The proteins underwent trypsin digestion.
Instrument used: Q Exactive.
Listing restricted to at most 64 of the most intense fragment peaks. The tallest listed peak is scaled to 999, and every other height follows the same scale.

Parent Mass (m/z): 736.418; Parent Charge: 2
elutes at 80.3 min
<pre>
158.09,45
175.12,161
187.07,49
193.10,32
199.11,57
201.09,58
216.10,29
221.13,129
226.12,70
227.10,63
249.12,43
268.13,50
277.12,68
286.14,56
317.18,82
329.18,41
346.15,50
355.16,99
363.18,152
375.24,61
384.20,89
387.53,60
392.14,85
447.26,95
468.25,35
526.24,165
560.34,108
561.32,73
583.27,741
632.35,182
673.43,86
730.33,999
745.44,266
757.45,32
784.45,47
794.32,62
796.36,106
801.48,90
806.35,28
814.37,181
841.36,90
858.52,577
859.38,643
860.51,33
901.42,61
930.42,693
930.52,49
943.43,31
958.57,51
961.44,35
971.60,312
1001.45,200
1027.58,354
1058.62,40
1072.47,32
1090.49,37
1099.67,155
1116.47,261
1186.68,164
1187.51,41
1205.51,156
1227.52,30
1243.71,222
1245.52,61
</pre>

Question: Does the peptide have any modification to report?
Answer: Modifications to report: none.

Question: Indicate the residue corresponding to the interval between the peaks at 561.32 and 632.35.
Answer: With a residue mass of 71.04, alanine (A) matches the gap of 71.03.

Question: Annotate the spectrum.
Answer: y1 175.12 | y3 375.24 | y4 561.32 | y5 632.35 | y6 745.44 | y7 858.52 | y8 971.60 | y9 1099.67 | y10 1186.68 | b2 187.07 | b3 286.14 | y1-NH3 158.09 | b3-H2O 268.13 | b4-H2O 355.16 | internal SQI 329.18

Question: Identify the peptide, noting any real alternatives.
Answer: ADVSQILLAWSIR, probability 99%
Apparently also in the isolation window: GPAWSNSLFEDAAEFGYGMR/3 at m/z 735.67, with b3 226.12 | y3 363.18 | y4 526.24 | y5 583.27 | y6 730.33 | y7 859.38 | y8 930.42 | y9 1001.45 | y10 1116.47 | y11 1245.52